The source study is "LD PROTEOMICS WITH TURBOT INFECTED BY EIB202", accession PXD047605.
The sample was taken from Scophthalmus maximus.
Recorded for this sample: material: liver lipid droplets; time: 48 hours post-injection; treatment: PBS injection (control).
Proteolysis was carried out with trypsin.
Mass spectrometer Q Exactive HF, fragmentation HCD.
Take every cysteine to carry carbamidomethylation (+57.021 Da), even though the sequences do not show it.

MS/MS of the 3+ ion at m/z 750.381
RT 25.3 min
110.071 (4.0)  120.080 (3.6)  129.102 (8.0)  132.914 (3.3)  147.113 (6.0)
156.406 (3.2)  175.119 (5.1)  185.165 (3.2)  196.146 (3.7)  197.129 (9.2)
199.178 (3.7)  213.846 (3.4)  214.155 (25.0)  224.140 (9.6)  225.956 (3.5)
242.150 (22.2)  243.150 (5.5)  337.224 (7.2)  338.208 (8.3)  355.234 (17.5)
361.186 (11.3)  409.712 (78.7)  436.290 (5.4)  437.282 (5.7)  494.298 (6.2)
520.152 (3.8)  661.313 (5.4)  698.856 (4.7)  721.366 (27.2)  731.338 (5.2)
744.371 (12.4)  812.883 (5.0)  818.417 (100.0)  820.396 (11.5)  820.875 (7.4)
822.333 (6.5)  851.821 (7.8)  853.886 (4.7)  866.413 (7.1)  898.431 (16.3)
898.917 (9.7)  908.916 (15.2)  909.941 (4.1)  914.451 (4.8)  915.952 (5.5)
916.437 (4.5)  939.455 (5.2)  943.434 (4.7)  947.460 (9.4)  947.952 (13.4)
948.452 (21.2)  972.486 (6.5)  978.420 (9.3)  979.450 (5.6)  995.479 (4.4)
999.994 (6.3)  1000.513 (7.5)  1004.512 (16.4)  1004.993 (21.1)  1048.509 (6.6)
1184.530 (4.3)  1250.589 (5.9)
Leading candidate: QLIVGVNKM(ox)DSTEPPYSQAR
Confidence: 0.90
Other candidates: none
Mods: oxidation on M9
Formula: C96H157N27O33S
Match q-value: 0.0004
Source protein: Elongation factor 1-alpha (F2P81_023080, A0A6A4RWJ6)
Species: Scophthalmus maximus
Residues whose order the peaks leave open: Q1-L2, V4-S11, P15-A19
Ion assignments:
110.071 (4.0)(?)  120.080 (3.6)(?)  129.102 (8.0)(?)  132.914 (3.3)(?)  147.113 (6.0)(?)
156.406 (3.2)(?)  175.119 (5.1)(y1)  185.165 (3.2)(?)  196.146 (3.7)(?)  197.129 (9.2)(?)
199.178 (3.7)(?)  213.846 (3.4)(?)  214.155 (25.0)(a2)  224.140 (9.6)(b2-H2O)  225.956 (3.5)(?)
242.150 (22.2)(b2)  243.150 (5.5)(?)  337.224 (7.2)(b3-H2O)  338.208 (8.3)(b3-NH3)  355.234 (17.5)(b3)
361.186 (11.3)(y6^2)  409.712 (78.7)(y7^2)  436.290 (5.4)(b4-H2O)  437.282 (5.7)(b4-NH3)  494.298 (6.2)(b5-NH3)
520.152 (3.8)(?)  661.313 (5.4)(?)  698.856 (4.7)(?)  721.366 (27.2)(y6)  731.338 (5.2)(?)
744.371 (12.4)(precursor-H2O^3)  812.883 (5.0)(?)  818.417 (100.0)(y7)  820.396 (11.5)(?)  820.875 (7.4)(?)
822.333 (6.5)(?)  851.821 (7.8)(?)  853.886 (4.7)(?)  866.413 (7.1)(?)  898.431 (16.3)(?)
898.917 (9.7)(?)  908.916 (15.2)(?)  909.941 (4.1)(?)  914.451 (4.8)(?)  915.952 (5.5)(y17-CH4SO^2)
916.437 (4.5)(?)  939.455 (5.2)(?)  943.434 (4.7)(?)  947.460 (9.4)(y8)  947.952 (13.4)(y17^2)
948.452 (21.2)(y17^2 M+1)  972.486 (6.5)(?)  978.420 (9.3)(?)  979.450 (5.6)(?)  995.479 (4.4)(?)
999.994 (6.3)(?)  1000.513 (7.5)(?)  1004.512 (16.4)(?)  1004.993 (21.1)(?)  1048.509 (6.6)(y9)
1184.530 (4.3)(?)  1250.589 (5.9)(?)